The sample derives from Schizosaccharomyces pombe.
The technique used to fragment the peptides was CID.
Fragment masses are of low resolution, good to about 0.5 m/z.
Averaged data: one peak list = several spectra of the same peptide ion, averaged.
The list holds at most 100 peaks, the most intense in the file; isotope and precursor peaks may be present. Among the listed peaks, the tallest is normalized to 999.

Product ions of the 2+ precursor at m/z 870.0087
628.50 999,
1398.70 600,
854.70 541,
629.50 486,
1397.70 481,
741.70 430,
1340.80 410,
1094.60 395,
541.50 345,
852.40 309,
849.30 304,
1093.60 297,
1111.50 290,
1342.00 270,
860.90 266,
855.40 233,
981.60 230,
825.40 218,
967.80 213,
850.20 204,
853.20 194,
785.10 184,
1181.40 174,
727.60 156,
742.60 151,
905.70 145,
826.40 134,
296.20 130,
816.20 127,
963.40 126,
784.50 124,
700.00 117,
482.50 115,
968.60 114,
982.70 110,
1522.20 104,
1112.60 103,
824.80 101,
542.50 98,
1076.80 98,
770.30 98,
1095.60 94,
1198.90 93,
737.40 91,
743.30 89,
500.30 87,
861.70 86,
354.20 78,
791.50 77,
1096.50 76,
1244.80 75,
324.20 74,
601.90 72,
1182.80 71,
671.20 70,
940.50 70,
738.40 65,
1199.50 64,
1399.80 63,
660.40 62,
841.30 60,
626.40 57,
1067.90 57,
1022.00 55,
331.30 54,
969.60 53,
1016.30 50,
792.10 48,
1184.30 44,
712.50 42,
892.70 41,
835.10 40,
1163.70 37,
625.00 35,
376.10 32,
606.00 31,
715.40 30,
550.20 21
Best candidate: GNGIGPFEILISPLLAK
How sure: very strong, 99%
Modified residues: none
Molecular formula: C82H135N19O22
Calculated monoisotopic mass: 1738.0029 Da
Cleavages seen: 10 of 16
Protein match: ATPase family gene 2 protein (afg2, O60058)
Residues: 60-76
Taxon: Schizosaccharomyces pombe
Stretches of unproven order: G1-N2, G3-I4, P6-E8, P13-L14, A16-K17
Peak assignments: 324.20 -> b(4)-H2O+ | 331.30 -> y(3)+ | 541.50 -> y(5)+ | 542.50 -> y(5)+ isotope | 626.40 -> b(7)-NH3+ | 628.50 -> y(6)+ | 629.50 -> y(6)+ isotope | 671.20 -> y(12)++ | 741.70 -> y(7)+ | 742.60 -> y(7)+ isotope | 784.50 -> y(15)++ | 854.70 -> y(8)+ | 967.80 -> y(9)+ | 981.60 -> b(10)-NH3+ | 982.70 -> b(10)-NH3+ isotope | 1093.60 -> b(11)-H2O+ | 1094.60 -> b(11)-NH3+ | 1095.60 -> b(11)-NH3+ isotope | 1111.50 -> b(11)+ | 1112.60 -> b(11)+ isotope | 1198.90 -> b(12)+ | 1340.80 -> y(12)+ | 1342.00 -> y(12)+ isotope | 1397.70 -> y(13)+ | 1522.20 -> b(15)+